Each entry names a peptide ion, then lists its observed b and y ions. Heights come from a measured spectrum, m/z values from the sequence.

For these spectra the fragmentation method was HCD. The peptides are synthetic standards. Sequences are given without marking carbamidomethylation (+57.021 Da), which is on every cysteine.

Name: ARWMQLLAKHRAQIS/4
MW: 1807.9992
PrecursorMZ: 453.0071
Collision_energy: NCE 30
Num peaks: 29
106.050 46 y1
110.071 10 immonium H
219.134 8 y2
228.146 24 b2
337.166 17 b5(2+)
347.193 6 y3
356.198 10 y6(2+)
393.708 5 b6(2+)
414.225 19 b3
420.246 17 y7(2+)
455.764 37 y8(2+)
464.600 4 b11(3+)
488.279 6 b12(3+)
512.307 92 y9(2+)
530.965 73 b13(3+)
545.265 79 b4
549.816 4 b9(2+)
568.659 12 b14(3+)
568.849 100 y10(2+)
574.331 26 y5
632.878 24 y11(2+)
673.324 65 b5
698.398 5 y12(2+)
711.390 53 y6
786.408 23 b6
795.944 17 b13(2+)
839.485 16 y7
910.522 14 y8
1023.606 7 y9

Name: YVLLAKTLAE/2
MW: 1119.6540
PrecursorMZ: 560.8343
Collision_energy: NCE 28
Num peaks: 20
148.060 17 y1
219.098 15 y2
263.139 100 b2
332.182 1 y3
373.226 1 y7(2+)
376.223 33 b3
429.768 7 y8(2+)
433.229 2 y4
479.303 1 y9(2+)
489.307 5 b4
560.344 3 b5
561.324 17 y5
632.361 55 y6
688.439 1 b6
745.445 44 y7
789.487 3 b7
858.529 88 y8
902.571 3 b8
957.598 4 y9
973.608 4 b9

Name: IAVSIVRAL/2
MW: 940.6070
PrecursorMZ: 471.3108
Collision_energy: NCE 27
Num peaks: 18
132.102 4 y1
185.128 57 b2
203.139 1 y2
284.197 7 b3
286.200 1 y5(2+)
359.240 5 y3
370.245 2 b7(2+)
371.229 4 b4
379.250 5 y7(2+)
405.763 1 b8(2+)
458.309 24 y4
484.313 1 b5
571.393 25 y5
658.425 100 y6
739.482 2 b7
757.493 85 y7
810.520 1 b8
828.530 38 y8